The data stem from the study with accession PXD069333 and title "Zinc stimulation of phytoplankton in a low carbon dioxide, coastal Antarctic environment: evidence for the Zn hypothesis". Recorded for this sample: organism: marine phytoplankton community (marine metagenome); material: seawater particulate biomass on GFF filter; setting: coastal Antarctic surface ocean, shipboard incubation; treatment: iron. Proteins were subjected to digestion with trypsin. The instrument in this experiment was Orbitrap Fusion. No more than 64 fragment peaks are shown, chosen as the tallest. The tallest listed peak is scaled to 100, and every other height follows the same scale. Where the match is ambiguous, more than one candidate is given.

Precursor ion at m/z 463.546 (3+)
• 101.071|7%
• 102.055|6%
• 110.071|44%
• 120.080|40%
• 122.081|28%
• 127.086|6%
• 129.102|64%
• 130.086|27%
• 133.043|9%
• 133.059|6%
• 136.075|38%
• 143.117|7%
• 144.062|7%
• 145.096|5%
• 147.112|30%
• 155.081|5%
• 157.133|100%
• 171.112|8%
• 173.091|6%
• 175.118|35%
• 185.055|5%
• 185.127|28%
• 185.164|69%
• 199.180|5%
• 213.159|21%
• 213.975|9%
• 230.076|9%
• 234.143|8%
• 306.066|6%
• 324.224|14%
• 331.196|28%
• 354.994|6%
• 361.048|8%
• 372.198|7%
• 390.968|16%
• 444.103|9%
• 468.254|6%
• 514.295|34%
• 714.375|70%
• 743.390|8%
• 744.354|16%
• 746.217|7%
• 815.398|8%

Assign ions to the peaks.
a2 157.13, y1-H2O 129.10, H immonium 110.07, F immonium 120.08, y1 147.11, y3 331.20, b2 185.13, y1-NH3 130.09, C(cam) immonium 133.04, y2 234.14, y7 815.40, y4 468.25, E immonium 102.06

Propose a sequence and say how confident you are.
AINDC(cam)AFEHPSK
Reliability: 0.99
Competing matches: none in contention

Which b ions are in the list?
b2.

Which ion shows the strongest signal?
m/z 157.133 = a2; the first 2 residues (AI), charge 1+, minus CO.